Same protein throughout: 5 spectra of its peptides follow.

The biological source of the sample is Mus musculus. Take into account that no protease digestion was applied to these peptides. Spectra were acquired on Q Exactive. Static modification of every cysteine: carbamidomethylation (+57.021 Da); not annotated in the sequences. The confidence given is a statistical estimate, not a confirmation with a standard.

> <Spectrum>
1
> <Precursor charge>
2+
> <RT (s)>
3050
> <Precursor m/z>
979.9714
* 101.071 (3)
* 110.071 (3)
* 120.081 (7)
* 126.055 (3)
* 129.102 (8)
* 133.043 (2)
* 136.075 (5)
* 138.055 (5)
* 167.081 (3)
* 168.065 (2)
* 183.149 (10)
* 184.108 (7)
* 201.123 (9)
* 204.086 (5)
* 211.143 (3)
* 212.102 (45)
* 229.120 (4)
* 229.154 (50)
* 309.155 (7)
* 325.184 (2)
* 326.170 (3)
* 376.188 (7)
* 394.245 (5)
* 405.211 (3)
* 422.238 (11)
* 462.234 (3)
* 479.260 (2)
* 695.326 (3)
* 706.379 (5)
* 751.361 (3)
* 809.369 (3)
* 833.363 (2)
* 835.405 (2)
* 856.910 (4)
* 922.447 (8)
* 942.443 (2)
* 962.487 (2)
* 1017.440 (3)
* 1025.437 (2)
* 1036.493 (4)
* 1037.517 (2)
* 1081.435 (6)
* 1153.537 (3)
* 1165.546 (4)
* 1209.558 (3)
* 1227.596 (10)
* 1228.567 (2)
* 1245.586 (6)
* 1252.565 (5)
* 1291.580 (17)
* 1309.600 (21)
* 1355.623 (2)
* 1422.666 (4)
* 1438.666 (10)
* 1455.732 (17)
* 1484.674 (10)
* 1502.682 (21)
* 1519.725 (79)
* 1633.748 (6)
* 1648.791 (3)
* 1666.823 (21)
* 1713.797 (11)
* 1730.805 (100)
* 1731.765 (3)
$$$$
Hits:
1. DIPNPIGSENSEKTTM[Oxidation]PL 0.99
Annotation:
- y2, 229.154
- y3, 376.188
- y6, 706.379
- y8, 922.447
- y9, 1036.493
- y10, 1165.546
- y11, 1252.565
- y12, 1309.600
- y13, 1422.666
- y14, 1519.725
- y15, 1633.748
- b2, 229.120
- b3, 326.170
- b16, 1730.805
- y2-18, 211.143
- y12-64, 1245.586
- y12-18, 1291.580
- y14-64, 1455.732
- y14-17, 1502.682
- y14-18^2+, 751.361
- y16-64, 1666.823
- b16-17, 1713.797
- b16-18^2+, 856.910
- a2, 201.123
- int(PN-28), 184.108
- int(PN), 212.102
- int(PNP), 309.155
- int(IPN), 325.184
- int(IPNP), 422.238
- int(PNPIG), 479.260

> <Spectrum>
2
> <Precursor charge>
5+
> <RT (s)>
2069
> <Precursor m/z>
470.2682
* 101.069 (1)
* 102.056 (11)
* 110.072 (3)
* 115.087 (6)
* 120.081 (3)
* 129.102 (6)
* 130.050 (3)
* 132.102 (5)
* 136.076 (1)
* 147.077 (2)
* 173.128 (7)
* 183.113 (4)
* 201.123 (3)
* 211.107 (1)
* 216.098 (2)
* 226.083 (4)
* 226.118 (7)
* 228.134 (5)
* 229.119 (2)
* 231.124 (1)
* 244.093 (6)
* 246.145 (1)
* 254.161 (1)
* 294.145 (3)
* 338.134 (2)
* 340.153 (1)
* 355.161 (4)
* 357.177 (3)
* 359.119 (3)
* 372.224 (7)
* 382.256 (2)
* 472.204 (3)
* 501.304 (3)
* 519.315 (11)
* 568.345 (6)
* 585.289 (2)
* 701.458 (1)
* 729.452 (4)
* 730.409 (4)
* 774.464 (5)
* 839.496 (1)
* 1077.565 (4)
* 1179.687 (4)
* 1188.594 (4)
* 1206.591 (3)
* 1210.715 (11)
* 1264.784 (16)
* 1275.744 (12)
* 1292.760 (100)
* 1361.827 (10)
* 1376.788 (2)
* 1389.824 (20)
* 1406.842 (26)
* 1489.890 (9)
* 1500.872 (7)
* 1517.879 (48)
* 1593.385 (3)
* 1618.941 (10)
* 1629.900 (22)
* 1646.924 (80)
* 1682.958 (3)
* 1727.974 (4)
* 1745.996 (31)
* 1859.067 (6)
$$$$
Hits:
1. RPKHPIKHQGLPQEVLNENL 0.99
Annotation:
- y1, 132.102
- y2, 246.145
- b2, 254.161
- b3, 382.256
- b4, 519.315
- b6, 729.452
- b10, 1179.687
- b11, 1292.760
- b12, 1389.824
- b13, 1517.879
- b14, 1646.924
- b15, 1745.996
- b16, 1859.067
- y2-18, 228.134
- y2-17, 229.119
- y3-18, 357.177
- y4-17, 472.204
- y5-17, 585.289
- b4-18, 501.304
- b11-17, 1275.744
- b14-17, 1629.900
- b15-18, 1727.974
- a6, 701.458
- a12, 1361.827
- a13, 1489.890
- int(NE-28), 216.098
- int(NE-18), 226.083
- int(PQ), 226.118
- int(NE), 244.093
- int(PQE), 355.161
- imm(E), 102.056
- imm(H), 110.072
Further peaks fit a co-eluting peptide: SLSQSKVLPVPQK/3 at m/z 470.95, with b2 201.123, y3 372.224, y5 568.345, b7 730.409, y11 1210.715

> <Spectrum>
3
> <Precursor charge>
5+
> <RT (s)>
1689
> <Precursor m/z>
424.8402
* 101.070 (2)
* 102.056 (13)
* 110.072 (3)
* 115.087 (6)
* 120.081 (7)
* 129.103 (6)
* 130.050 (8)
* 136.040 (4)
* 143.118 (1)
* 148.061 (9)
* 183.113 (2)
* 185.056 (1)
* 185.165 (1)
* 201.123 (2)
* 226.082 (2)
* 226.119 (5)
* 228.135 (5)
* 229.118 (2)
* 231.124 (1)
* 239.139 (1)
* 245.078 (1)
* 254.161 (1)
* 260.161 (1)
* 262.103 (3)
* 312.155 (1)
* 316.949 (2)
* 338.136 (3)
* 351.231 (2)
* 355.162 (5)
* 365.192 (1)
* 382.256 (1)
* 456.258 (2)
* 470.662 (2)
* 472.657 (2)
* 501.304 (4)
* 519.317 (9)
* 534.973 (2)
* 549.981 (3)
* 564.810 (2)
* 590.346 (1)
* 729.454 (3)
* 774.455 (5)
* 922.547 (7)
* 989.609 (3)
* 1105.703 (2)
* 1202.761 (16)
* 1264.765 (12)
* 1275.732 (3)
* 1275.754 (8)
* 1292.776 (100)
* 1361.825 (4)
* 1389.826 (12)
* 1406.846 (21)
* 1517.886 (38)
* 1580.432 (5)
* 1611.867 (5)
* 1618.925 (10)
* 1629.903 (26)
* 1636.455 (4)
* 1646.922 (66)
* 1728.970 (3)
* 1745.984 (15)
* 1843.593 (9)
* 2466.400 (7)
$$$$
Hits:
1. RPKHPIKHQGLPQEVLNE 0.99
Annotation:
- y1, 148.061
- y2, 262.103
- b2, 254.161
- b3, 382.256
- b4, 519.317
- b4^2+, 260.161
- b6, 729.454
- b10^2+, 590.346
- b11, 1292.776
- b12, 1389.826
- b13, 1517.886
- b14, 1646.922
- b15, 1745.984
- y1-18, 130.050
- y2-17, 245.078
- b4-18, 501.304
- b11-17, 1275.754
- b14-17, 1629.903
- b15-17, 1728.970
- a12, 1361.825
- a14, 1618.925
- int(EV-28), 201.123
- int(PQ), 226.119
- int(LN), 228.135
- int(EV), 229.118
- int(PQE), 355.162
- imm(Q), 101.070
- imm(E), 102.056
- imm(H), 110.072

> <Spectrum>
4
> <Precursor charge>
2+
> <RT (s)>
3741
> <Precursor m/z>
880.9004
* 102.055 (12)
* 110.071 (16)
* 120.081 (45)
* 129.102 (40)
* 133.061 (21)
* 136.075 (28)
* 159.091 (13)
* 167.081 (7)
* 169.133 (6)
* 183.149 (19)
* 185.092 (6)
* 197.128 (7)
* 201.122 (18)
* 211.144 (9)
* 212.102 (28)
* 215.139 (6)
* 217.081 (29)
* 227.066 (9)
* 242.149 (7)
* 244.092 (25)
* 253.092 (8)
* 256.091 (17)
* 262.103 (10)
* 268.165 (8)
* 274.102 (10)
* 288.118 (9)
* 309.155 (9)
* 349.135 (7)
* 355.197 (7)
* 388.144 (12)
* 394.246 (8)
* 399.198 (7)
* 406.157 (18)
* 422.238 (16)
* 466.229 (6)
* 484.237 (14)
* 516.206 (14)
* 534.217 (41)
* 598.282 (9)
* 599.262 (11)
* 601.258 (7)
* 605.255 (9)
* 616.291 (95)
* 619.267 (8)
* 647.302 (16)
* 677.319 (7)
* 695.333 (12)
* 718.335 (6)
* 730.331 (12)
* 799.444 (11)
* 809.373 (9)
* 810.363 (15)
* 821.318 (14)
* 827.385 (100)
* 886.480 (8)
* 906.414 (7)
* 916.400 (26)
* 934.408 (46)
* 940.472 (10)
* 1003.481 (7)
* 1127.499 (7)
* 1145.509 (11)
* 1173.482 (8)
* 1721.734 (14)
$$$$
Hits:
1. TDAPSFSDIPNPIGSEN 0.99
Annotation:
- y1, 133.061
- y2, 262.103
- y3, 349.135
- y4, 406.157
- y6, 616.291
- y7, 730.331
- y8, 827.385
- y9, 940.472
- b2, 217.081
- b3, 288.118
- b6, 619.267
- b8, 821.318
- b9, 934.408
- b11, 1145.509
- y2-18, 244.092
- y4-18, 388.144
- y6-18, 598.282
- y6-17, 599.262
- y8-18, 809.373
- y8-17, 810.363
- b6-18, 601.258
- b9-18, 916.400
- b11-18, 1127.499
- a9, 906.414
- int(PS-18), 167.081
- int(IP-28), 183.149
- int(PS), 185.092
- int(IP), 211.144
- int(PN), 212.102
- int(GSE-18), 256.091
- int(PIG), 268.165
- int(GSE), 274.102
- int(PNP), 309.155
- int(PIGS), 355.197
- int(IPNP), 422.238
- int(PIGSE), 484.237
- int(PSFSD), 534.217
- int(PSFSDI), 647.302
- imm(E), 102.055
- imm(F), 120.081

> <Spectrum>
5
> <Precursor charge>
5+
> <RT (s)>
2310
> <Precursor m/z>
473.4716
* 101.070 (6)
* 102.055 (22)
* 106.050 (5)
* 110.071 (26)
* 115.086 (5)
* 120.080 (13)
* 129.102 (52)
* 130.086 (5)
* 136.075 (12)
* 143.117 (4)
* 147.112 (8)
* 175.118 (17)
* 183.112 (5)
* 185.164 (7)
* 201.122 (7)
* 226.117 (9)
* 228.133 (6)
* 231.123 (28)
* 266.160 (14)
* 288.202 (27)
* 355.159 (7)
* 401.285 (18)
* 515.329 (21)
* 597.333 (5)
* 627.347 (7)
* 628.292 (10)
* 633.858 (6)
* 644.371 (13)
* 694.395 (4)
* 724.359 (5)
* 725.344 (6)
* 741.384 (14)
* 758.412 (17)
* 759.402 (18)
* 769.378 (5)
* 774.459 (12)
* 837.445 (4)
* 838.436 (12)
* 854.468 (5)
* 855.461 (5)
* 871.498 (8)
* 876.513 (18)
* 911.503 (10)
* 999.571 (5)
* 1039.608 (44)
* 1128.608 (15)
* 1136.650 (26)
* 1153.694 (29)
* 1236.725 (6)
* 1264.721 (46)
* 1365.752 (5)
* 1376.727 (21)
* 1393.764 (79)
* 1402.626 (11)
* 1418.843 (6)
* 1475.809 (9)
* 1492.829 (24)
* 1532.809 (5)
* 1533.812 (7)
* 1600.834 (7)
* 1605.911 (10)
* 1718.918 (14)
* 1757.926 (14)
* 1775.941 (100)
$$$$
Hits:
1. KHPIKHQGLPQEVLNENLLR 0.99
Annotation:
- y1, 175.118
- y2, 288.202
- y3, 401.285
- y4, 515.329
- y5, 644.371
- y6, 758.412
- y7, 871.498
- b2, 266.160
- b9, 1039.608
- b11, 1264.721
- b12, 1393.764
- b13, 1492.829
- b14, 1605.911
- y5-17, 627.347
- y6-17, 741.384
- y7-17, 854.468
- b12-17, 1376.727
- b13-17, 1475.809
- a11, 1236.725
- int(PQ), 226.117
- int(LN), 228.133
- int(PQE), 355.159
- imm(Q), 101.070
- imm(E), 102.055
- imm(H), 110.071

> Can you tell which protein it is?
Alpha-S1-casein (CSN1S1, P02662, Bos taurus).

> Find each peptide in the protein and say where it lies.
RPKHPIKHQGLPQEVLNE (16-33), RPKHPIKHQGLPQEVLNENL (16-35), KHPIKHQGLPQEVLNENLLR (18-37), TDAPSFSDIPNPIGSEN (189-205), DIPNPIGSENSEKTTMPL (196-213).

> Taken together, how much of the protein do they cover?
Residues covered: 47; residues in the protein: 214; coverage: 22%.